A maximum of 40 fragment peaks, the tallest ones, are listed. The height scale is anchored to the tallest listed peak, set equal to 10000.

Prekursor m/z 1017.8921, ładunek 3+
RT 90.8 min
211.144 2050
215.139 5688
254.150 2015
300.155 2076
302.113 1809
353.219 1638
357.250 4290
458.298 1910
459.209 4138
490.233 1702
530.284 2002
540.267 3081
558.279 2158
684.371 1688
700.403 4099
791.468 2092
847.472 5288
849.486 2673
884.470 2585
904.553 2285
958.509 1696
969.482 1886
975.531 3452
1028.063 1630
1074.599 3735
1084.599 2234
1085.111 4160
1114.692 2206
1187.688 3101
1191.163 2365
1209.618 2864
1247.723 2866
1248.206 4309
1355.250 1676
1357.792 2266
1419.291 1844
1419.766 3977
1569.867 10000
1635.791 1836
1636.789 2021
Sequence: TIEDVLNVIDLEKPDGIIVQFGGQTPLK [confident, 99%]
PTMs: none
Chemical formula: C138H227N33O44
Mass error: +0.2 ppm
Matched intensity: 63%
Cleavages seen: 16 of 27
Termini: one end was not made by the enzyme
Explained peaks: 211.144: internal-PL | 215.139: b2+ | 357.250: y3+ | 458.298: y4+ | 459.209: b4+ | 530.284: a5+ | 540.267: b5-H2O+ | 558.279: b5+ | 700.403: y7+ | 847.472: y8+ | 849.486: y16++ | 884.470: b8+ | 958.509: y9-NH3+ | 975.531: y9+ | 1028.063: y19++ | 1074.599: y10+ | 1084.599: y20++ | 1187.688: y11+ | 1191.163: y22++ | 1357.792: y13+ | 1419.291: y26++ | 1569.867: y15+

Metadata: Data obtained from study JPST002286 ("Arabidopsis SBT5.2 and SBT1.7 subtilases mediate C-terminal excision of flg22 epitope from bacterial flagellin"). Proteolytic enzyme: trypsin. Fragmentation was carried out by HCD, with Q Exactive as the instrument.